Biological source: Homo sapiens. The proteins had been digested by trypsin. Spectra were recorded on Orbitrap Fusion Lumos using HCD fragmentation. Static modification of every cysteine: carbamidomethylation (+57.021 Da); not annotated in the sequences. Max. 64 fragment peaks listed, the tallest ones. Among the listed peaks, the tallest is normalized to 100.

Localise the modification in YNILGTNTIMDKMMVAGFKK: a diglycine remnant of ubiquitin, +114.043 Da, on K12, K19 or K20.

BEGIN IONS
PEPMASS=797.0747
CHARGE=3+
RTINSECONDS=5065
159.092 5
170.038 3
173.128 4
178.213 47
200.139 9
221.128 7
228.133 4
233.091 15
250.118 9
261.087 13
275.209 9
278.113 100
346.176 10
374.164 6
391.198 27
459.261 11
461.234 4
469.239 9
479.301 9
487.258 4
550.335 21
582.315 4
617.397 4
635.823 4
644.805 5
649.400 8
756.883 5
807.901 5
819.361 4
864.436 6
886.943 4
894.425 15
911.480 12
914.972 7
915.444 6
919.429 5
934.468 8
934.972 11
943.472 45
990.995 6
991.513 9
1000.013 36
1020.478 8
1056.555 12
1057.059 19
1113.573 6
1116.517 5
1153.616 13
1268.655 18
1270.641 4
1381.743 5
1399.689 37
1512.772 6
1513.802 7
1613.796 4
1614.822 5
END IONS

y4 at 479.301, y5 at 550.335 and y8 at 911.480: consistent with K12, not with K19. What is seen for y4 at 479.301, y5 at 550.335 and y8 at 911.480 fits K12 and does not fit K20. K12 is the site: YNILGTNTIMDK[GG]MMVAGFKK.

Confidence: very strong
Fragment annotation: 200.139 (internal-NI-CO); 228.133 (internal-NI); 250.118 (a2); 261.087 (b2-NH3); 275.209 (y2); 278.113 (b2); 374.164 (b3-NH3); 391.198 (b3); 479.301 (y4); 487.258 (b4-NH3); 550.335 (y5); 649.400 (y6); 756.883 (y12²⁺); 864.436 (y14²⁺); 911.480 (y8); 914.972 (y15²⁺); 934.468 (y16-H2O²⁺); 934.972 (y16-NH3²⁺); 943.472 (y16²⁺); 990.995 (y17-H2O²⁺); 991.513 (y17-NH3²⁺); 1000.013 (y17²⁺); 1056.555 (y18²⁺); 1057.059 (y18²⁺+i); 1113.573 (y19²⁺); 1153.616 (y9); 1268.655 (y10); 1399.689 (y11); 1512.772 (y12); 1613.796 (y13)